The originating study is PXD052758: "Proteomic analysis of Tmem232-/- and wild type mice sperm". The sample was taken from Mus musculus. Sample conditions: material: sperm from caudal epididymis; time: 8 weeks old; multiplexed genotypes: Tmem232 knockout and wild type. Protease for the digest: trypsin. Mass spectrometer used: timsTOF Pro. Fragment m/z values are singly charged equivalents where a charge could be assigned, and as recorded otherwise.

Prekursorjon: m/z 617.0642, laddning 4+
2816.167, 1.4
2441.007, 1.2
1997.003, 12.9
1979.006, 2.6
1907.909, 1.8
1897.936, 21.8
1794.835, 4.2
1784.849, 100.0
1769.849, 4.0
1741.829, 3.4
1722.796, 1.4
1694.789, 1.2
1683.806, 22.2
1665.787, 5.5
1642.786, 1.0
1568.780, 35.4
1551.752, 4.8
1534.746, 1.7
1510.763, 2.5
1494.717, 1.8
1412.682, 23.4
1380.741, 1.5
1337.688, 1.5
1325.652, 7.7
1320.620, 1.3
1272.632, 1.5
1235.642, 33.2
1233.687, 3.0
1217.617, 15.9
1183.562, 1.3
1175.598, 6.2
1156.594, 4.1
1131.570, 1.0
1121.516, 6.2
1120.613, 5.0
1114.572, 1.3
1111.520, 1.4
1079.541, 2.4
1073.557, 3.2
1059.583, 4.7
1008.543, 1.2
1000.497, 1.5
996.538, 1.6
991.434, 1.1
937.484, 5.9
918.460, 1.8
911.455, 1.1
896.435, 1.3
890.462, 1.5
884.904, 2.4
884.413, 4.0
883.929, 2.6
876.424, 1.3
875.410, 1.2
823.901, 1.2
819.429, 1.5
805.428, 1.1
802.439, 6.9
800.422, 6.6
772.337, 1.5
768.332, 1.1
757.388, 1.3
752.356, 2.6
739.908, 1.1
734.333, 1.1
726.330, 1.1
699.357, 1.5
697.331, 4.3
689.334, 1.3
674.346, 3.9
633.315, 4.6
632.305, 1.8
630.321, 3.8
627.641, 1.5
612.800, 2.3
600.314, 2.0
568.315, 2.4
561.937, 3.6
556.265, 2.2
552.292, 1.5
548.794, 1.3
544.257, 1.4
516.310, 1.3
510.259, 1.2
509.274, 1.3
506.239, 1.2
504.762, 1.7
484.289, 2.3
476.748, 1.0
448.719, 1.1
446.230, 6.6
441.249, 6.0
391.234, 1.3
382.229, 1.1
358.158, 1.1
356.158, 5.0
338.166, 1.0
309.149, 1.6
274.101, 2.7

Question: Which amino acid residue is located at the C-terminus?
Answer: R, that is, arginine.

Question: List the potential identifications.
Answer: [Gln->pyro-Glu]-QLMIVITDGVSHDRDKLDEAAR, 0.99

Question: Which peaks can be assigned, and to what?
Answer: 274.101 = int TDG, 358.158 = int LDE, 446.230 = y4, 561.937 = y15 3+, 568.315 = b5, 630.321 = b12-H2O 2+, 633.315 = y17 3+, 674.346 = y6, 802.439 = y7, 823.901 = b15-NH3 2+, 883.929 = y16-H2O 2+, 884.413 = y16-NH3 2+, 1073.557 = y9, 1325.652 = y11, 1412.682 = y12, 1494.717 = y13-NH3, 1551.752 = y14-NH3, 1568.780 = y14, 1665.787 = y15-H2O, 1683.806 = y15, 1784.849 = y16, 1897.936 = y17, 1997.003 = y18

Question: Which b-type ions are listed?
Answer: b5.

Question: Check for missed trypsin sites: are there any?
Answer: 2 missed: after R14 and K16.

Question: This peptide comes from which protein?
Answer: Collagen alpha-5(VI) chain (Col6a5, A6H584), residues 950 to 971.